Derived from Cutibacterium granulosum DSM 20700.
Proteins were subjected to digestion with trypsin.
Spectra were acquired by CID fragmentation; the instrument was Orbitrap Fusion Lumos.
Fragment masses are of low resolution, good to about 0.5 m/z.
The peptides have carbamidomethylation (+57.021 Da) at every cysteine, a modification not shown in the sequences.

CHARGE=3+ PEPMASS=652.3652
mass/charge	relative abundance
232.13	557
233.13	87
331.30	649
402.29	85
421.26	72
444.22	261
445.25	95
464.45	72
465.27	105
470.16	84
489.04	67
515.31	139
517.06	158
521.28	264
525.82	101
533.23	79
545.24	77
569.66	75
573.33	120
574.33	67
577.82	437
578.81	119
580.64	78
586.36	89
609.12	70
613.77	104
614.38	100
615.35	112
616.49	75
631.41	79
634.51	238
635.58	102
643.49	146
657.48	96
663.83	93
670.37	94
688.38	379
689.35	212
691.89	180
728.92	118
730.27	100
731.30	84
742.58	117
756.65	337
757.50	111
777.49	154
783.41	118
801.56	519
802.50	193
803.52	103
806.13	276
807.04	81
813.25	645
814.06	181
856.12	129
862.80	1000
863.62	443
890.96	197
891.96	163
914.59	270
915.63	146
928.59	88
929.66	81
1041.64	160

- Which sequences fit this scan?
  RAEVICAGALIIDELVGR
How sure: high, 99%
Other candidates: none

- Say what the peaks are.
  862.80 is b16 2+, 331.30 is y3, 813.25 is b15 2+, 232.13 is y2, 801.56 is y7, 577.82 is b11 2+, 688.38 is y6, 756.65 is b14 2+, 914.59 is y8, 521.28 is b10 2+, 444.22 is y4, 634.51 is b12 2+, 689.35 is y6 iso1, 890.96 is b17 2+ or y17-H2O 2+, 802.50 is y7 iso1, 691.89 is b13 2+, 1041.64 is b10, 915.63 is y8 iso1, 573.33 is y5, 783.41 is b7-NH3 or y7-H2O, 613.77 is y12 2+, 445.25 is y4 iso1, 670.37 is y6-H2O, 928.59 is b9

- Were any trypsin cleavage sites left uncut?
  1, C-terminal to R1.

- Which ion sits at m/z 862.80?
  m/z 862.80 is identified as b16 2+, representing the first 16 residues (RAEVICAGALIIDELV), charge 2+.

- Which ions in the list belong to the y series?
  y2, y3, y4, y5, y6, y7, y8 and y12.